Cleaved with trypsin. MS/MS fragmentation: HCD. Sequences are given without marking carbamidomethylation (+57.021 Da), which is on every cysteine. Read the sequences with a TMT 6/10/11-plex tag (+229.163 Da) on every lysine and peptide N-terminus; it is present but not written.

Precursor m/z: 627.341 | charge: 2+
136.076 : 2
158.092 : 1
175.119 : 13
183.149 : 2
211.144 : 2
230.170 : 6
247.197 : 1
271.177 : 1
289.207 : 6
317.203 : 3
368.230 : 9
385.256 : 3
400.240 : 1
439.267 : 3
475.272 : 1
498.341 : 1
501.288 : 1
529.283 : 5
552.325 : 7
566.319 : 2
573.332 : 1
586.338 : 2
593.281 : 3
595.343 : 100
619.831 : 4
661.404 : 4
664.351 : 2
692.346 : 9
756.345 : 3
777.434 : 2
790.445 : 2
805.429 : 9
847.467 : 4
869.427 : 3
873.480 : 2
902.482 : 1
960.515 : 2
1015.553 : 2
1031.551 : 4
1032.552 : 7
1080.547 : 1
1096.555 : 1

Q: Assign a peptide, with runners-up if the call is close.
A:
* SM[+15.9949]EYLPLR	99%

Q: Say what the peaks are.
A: {"136.076": "imm. Y", "158.092": "y1-NH3", "175.119": "y1", "230.170": "whole tag", "271.177": "y2-NH3", "289.207": "a1", "317.203": "b1", "368.230": "y3-NH3", "385.256": "y3", "400.240": "b2-CH4SO", "498.341": "y4", "529.283": "b3-CH4SO", "593.281": "b3", "595.343": "precursor-CH4SO++", "661.404": "y5", "692.346": "b4-CH4SO", "756.345": "b4", "790.445": "y6", "805.429": "b5-CH4SO", "869.427": "b5", "873.480": "y7-CH4SO", "902.482": "b6-CH4SO"}